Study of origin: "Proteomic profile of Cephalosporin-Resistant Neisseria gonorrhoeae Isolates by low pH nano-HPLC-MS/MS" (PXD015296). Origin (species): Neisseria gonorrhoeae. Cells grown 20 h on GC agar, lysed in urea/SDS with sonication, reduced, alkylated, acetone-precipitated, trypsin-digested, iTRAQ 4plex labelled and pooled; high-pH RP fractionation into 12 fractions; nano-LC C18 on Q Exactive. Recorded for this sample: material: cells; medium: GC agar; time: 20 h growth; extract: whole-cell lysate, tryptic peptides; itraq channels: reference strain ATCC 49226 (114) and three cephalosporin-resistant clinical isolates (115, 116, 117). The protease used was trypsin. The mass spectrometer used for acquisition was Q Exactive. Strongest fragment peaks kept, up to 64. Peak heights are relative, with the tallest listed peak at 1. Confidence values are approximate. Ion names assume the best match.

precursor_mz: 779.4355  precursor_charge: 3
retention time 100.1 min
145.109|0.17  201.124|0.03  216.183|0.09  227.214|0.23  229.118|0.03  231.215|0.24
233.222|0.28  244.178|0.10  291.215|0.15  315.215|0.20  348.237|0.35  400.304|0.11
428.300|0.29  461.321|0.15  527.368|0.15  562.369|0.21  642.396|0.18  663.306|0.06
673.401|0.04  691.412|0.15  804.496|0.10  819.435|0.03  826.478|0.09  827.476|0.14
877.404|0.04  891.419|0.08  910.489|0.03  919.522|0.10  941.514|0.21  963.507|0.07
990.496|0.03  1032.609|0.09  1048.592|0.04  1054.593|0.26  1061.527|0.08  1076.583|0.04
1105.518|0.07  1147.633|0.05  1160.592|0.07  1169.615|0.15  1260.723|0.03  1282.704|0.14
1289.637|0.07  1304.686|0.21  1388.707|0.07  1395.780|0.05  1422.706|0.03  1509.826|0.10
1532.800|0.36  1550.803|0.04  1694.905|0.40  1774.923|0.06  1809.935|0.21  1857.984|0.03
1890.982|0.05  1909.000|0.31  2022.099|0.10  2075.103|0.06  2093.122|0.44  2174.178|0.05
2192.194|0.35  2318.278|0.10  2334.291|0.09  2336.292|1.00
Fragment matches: nothing assigned
Interpretation: unassigned
Observed mass: 2335.285 Da